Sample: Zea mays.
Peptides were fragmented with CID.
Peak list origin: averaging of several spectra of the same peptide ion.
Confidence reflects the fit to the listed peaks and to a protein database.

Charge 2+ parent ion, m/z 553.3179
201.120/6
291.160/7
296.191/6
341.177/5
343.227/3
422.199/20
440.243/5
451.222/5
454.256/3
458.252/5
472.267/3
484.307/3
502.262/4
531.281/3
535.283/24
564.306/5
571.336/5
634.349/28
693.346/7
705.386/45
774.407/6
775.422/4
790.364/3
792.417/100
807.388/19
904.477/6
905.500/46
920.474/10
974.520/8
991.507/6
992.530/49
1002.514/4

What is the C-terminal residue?
K, that is, lysine.

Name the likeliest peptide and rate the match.
LSLSAVIMGSK (prob. 0.99)

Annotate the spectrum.
291.160 is y3; 422.199 is y4; 535.283 is y5; 634.349 is y6; 705.386 is y7; 792.417 is y8; 905.500 is y9; 992.530 is y10; 201.120 is b2; 472.267 is b5; 571.336 is b6; 774.407 is y8-H2O; 974.520 is y10-H2O; 296.191 is b3-H2O; 454.256 is b5-H2O; 775.422 is y8-H2O M+1

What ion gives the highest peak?
The annotation at m/z 792.417 is y8, which stands for the last 8 residues (SAVIMGSK), charge 1+.